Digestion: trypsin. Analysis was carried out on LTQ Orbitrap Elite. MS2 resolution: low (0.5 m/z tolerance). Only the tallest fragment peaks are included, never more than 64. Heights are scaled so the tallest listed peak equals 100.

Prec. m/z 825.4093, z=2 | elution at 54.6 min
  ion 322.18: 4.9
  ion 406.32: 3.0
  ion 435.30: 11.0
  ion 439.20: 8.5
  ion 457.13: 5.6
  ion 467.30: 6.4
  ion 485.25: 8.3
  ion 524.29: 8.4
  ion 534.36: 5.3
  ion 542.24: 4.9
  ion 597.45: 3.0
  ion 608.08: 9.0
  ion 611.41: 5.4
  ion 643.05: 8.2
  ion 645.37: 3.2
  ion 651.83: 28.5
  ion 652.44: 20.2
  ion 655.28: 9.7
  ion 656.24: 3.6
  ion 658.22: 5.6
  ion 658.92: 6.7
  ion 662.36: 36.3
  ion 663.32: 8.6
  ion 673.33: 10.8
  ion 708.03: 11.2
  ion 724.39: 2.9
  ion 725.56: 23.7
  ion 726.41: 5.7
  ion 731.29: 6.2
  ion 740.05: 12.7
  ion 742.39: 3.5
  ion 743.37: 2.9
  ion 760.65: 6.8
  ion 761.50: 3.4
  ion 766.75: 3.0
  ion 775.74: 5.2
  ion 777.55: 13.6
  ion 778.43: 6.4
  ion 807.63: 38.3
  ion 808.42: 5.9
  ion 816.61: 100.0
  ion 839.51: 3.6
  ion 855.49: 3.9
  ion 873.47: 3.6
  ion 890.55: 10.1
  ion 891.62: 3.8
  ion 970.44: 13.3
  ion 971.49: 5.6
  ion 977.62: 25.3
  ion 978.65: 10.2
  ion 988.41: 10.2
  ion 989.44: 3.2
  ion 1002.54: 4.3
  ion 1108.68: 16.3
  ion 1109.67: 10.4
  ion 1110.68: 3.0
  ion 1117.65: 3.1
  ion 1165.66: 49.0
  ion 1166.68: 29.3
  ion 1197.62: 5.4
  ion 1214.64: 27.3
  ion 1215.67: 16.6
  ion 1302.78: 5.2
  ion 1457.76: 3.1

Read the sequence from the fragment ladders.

The neutral mass of the precursor (m/z 825.4093, 2+) is 1648.804 Da.

We read the y series from the C-terminus, starting from water plus a proton (19.018):
y2 322.18: +303.16 = a mass that would fit F + R, or M(+15.99) + R
y3 435.30: +113.12 = L/I
y4 534.36: +99.06 = V
y5 662.36: +128.00 = K/Q
y6 777.55: +115.19 = D
y7 890.55: +113.00 = L/I
y8 977.62: +87.07 = S
y9 1108.68: +131.06 = M
y10 1165.66: +56.98 = G
y11 1302.78: +137.12 = H
From the final y ion to the full peptide (MH+): 347.03 = a stretch of undetermined residues

b series (read from the N-terminus; start 1.007, a proton):
b ion 485.25: +484.24 = a stretch of undetermined residues
b ion 542.24: +56.99 = G
b ion 673.33: +131.09 = M
b ion 873.47: +200.14 = a mass that would fit A + E, or L/I + S, or T + V
b ion 988.41: +114.94 = D

Sequence with mass gaps: {347.03}HGMSLD(K/Q)VL{303.16}. Read L as L or I.

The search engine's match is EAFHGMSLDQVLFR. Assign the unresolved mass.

Gap 347.03 -> EAF (347.148)
Gap 303.16 -> FR (303.170)
Its calculated mass is 1648.803 Da, and the precursor gives 1648.804.

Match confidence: near certain
Fragment assignments:
322.18,y2
435.30,y3
467.30,b4-18
485.25,b4
524.29,b5-18
534.36,y4
542.24,b5
643.05,y11-18^2
651.83,y11^2
655.28,b6-18
656.24,b6-18 M+1
662.36,y5
663.32,y5 M+1
673.33,b6
725.56,y12^2
742.39,b7-18
777.55,y6
778.43,y6 M+1
816.61,precursor-18^2
855.49,b8-18
873.47,b8
890.55,y7
891.62,y7 M+1
970.44,b9-18
977.62,y8
978.65,y8 M+1
988.41,b9
989.44,b9 M+1
1108.68,y9
1109.67,y9 M+1
1165.66,y10
1166.68,y10 M+1
1197.62,b11-18
1302.78,y11
1457.76,b13-18